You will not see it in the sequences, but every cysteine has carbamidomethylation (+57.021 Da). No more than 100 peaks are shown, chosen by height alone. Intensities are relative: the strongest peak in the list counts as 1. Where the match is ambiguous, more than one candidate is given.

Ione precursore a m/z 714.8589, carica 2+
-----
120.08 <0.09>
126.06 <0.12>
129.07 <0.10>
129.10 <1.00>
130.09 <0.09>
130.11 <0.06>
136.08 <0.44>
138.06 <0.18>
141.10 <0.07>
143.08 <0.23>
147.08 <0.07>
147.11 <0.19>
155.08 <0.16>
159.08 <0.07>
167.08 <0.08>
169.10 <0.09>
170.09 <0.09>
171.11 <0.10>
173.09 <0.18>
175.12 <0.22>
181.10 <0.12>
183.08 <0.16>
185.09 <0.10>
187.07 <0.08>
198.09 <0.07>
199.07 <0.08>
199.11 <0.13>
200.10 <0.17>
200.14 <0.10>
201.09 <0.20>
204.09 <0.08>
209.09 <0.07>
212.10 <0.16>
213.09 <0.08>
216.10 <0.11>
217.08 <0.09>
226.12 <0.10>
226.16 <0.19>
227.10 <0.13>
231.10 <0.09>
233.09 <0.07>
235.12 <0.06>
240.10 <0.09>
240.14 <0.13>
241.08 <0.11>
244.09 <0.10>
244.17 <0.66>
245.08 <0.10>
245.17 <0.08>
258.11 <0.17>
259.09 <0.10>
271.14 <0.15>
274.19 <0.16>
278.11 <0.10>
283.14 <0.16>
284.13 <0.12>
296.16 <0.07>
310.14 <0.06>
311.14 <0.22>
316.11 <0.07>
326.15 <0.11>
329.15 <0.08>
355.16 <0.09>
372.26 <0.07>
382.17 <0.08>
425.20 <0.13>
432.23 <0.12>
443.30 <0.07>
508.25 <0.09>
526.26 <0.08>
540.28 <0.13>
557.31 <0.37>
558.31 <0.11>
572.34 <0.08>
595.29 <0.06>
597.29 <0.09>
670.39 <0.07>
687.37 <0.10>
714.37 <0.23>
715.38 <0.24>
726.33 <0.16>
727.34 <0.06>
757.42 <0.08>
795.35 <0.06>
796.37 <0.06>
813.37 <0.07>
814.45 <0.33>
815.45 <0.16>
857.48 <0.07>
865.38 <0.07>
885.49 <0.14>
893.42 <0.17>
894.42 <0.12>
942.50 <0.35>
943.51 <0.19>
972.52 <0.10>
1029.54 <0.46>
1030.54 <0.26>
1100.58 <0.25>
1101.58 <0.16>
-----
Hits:
- EAGAASGAGSLPGEVR - 0.99
Modifications: none; Calculated monoisotopic mass: 1427.7005 Da; Share of listed intensity explained: 36%; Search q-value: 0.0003; Source protein: Microtubule-associated protein 1A (Map1a, Q9QYR6); Taxon: Mus musculus; Peptide ends: one end was not made by the enzyme
Fragment annotation: 175.12 y1, 274.19 y2, 557.31 y5, 670.39 y6, 757.42 y7, 814.45 y8, 885.49 y9, 942.50 y10, 1029.54 y11, 1100.58 y12, 201.09 b2, 258.11 b3, 329.15 b4, 540.28 y5-NH3, 183.08 b2-H2O, 240.10 b3-H2O, 311.14 b4-H2O, 382.17 b5-H2O, 173.09 a2, 198.09 internal ASG-H2O, 200.10 internal AGA, 216.10 internal ASG, 271.14 internal AGAA, 284.13 internal PGE, 558.31 y5 isotope, 815.45 y8 isotope, 943.51 y10 isotope, 1030.54 y11 isotope, 1101.58 y12 isotope

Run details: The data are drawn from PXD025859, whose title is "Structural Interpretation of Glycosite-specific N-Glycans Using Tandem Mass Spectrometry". Sample details: organism: Mus musculus; material: brain; treatment: sialidase. Proteins were digested with trypsin. For these measurements the instrument was Orbitrap Fusion Lumos and fragmentation was done by HCD.